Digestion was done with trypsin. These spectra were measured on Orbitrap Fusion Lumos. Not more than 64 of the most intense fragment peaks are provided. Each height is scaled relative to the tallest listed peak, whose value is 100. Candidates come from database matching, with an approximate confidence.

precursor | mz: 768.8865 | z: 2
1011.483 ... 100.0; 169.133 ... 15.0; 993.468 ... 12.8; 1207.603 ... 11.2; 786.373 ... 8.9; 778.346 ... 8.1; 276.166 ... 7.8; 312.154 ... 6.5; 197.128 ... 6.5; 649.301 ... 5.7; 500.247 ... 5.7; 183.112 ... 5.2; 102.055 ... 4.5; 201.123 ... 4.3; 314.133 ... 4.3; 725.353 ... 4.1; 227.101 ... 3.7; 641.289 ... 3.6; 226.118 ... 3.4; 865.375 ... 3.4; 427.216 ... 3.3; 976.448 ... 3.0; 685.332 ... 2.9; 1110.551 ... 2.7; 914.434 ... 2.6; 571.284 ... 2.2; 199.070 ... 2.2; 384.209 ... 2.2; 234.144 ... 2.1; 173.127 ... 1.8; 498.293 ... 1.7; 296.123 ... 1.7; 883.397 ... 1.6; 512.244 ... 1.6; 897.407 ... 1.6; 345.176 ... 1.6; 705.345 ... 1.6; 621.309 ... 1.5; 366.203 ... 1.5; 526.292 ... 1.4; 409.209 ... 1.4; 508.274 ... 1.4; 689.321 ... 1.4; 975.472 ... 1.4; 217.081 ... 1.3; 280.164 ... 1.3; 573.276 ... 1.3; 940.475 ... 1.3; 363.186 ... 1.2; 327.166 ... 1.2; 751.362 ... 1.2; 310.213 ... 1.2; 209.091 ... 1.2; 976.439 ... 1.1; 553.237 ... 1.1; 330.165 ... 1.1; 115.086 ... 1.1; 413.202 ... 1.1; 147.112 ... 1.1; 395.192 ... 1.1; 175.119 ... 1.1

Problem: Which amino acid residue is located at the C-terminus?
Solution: Lysine, i.e. K.

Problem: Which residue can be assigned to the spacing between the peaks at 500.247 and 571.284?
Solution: Here the gap is 71.037, a match for alanine (A) with its residue mass of 71.037.

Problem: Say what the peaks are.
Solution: y1 at 147.112; y2 at 234.144; y3 at 363.186; y4 at 500.247; y5 at 571.284; y6 at 685.332; y7 at 786.373; y8 at 914.434; y9 at 1011.483; y10 at 1110.551; y11 at 1207.603; b2 at 201.123; b3 at 330.165; b4 at 427.216; b5 at 526.292; y3-18 at 345.176; y8-17 at 897.407; y9-18 at 993.468; b2-18 at 183.112; b3-18 at 312.154; b4-18 at 409.209; b5-18 at 508.274; a2 at 173.127; a5 at 498.293; PV-28 internal at 169.133; PV internal at 197.128; SE-18 internal at 199.070; EP-18 internal at 209.091; SE internal at 217.081; PQ internal at 226.118; EP internal at 227.101; SEP-18 internal at 296.123; SEP internal at 314.133; PQT internal at 327.166; SEPV internal at 413.202; PQTNA internal at 512.244; PQTNAH internal at 649.301; Imm-E at 102.055

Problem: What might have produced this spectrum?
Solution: LSEPVPQTNAHESK 0.99

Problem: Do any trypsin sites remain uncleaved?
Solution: None were missed.